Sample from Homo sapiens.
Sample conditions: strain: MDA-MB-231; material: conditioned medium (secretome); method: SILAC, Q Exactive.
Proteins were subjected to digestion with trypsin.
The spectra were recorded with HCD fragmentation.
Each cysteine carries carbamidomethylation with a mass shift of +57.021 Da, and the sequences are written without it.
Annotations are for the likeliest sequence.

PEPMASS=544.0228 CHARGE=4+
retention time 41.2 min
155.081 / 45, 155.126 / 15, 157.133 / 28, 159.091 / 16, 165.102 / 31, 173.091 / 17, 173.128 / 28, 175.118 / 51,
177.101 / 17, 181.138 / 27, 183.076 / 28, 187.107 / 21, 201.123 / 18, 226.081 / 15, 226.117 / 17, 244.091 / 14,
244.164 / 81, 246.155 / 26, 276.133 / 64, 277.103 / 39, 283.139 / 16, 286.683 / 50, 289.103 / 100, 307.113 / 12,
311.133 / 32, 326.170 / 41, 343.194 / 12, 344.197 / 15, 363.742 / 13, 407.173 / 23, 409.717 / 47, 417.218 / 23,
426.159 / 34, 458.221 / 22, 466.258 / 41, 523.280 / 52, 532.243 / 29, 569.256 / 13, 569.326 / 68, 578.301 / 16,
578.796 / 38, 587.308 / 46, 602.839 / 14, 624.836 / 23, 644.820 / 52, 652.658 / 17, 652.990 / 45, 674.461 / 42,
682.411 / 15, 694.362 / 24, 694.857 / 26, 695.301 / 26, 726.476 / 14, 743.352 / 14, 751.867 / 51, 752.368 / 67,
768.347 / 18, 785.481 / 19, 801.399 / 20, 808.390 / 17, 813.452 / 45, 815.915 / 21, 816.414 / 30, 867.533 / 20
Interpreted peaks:
| m/z | ion |
|---|---|
| 173.091 | a2 |
| 175.118 | y1 |
| 183.076 | b2-H2O |
| 286.683 | y4^2 |
| 311.133 | b3-H2O |
| 343.194 | internal-DVK |
| 344.197 | y5^2 |
| 409.717 | y6^2 |
| 426.159 | b4-H2O |
| 458.221 | internal-DVKD |
| 466.258 | y7^2 |
| 523.280 | y8^2 |
| 578.301 | y9-H2O^2 |
| 578.796 | y9-NH3^2 |
| 587.308 | y9^2 |
| 644.820 | y10^2 |
| 694.362 | y11^2 |
| 743.352 | y12-NH3^2 |
| 751.867 | y12^2 |
| 752.368 | y12^2 13C |
| 768.347 | b7-H2O |
| 801.399 | y6-NH3 |
| 815.915 | y13^2 |
| 816.414 | y13^2 13C |
Plausible peptides:
- EAQDVKDVDQNLMDRLQR [99%]
Modified residues: none
Formula: C88H149N29O33S
Mass error: +1.3 ppm
Explained intensity: 41%
Protein's organism: Homo sapiens
Residues the ladder does not order: E1-V5, R15-Q17